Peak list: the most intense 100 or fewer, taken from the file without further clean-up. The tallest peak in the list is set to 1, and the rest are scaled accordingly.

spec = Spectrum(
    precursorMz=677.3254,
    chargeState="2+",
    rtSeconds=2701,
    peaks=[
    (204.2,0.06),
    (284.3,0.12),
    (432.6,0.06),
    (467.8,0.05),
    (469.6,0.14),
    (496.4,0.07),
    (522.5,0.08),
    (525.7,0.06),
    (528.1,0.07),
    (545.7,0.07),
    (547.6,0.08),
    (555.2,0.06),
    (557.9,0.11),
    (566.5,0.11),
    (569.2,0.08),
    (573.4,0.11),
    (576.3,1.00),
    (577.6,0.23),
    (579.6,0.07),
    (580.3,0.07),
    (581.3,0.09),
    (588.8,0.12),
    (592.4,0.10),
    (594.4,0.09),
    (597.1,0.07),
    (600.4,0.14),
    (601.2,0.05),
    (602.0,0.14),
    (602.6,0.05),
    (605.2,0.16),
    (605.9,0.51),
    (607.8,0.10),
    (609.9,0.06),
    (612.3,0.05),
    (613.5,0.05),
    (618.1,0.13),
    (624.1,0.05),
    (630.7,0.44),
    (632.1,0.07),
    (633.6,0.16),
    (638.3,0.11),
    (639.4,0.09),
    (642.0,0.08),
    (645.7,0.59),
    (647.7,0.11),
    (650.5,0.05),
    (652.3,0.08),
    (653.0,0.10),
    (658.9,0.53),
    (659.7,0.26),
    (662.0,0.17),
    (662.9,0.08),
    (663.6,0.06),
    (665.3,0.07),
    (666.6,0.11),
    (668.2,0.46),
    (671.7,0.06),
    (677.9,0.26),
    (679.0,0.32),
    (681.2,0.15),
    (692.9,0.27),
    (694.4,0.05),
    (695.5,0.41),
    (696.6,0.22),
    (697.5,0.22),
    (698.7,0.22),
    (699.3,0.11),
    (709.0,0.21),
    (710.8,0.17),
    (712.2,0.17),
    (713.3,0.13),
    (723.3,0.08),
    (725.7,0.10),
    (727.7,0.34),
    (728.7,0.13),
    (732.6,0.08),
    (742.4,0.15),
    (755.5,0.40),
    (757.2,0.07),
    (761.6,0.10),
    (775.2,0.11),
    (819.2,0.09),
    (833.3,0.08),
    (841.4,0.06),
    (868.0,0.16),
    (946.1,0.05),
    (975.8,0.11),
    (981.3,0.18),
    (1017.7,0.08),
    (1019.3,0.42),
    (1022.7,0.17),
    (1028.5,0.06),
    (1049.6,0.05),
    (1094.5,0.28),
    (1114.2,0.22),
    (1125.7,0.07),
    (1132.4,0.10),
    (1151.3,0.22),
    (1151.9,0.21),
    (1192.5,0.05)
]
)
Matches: {"TTGPEIYSDSVGK": 0.95}
Precursor error: -7.2 ppm | Share of listed intensity explained: 16% | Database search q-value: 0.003 | Source protein: Cysteine synthase (cysK, A0ABQ0EBV4) | Neutral mass: 1352.636 Da | Order taken from the database: P4-I6, S8-V11, G12-K13
Interpreted peaks: 204.2 y2 | 576.3 y11^2 | 581.3 b6-H2O | 592.4 y6 | 668.2 parent-H2O^2 | 755.5 y7 | 1094.5 y10

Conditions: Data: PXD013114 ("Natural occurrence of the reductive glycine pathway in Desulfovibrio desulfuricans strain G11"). The origin of the sample is Desulfovibrio falkowii. Conditions of this sample: strain: G11 (DSM 7057); material: cells; medium: heterotrophic (acetate/H2/CO2/sulphate); time: late exponential phase. Digestion protease: trypsin. Data were collected with CID fragmentation on LTQ Orbitrap. The fragment scans are low resolution (about ±0.5 m/z).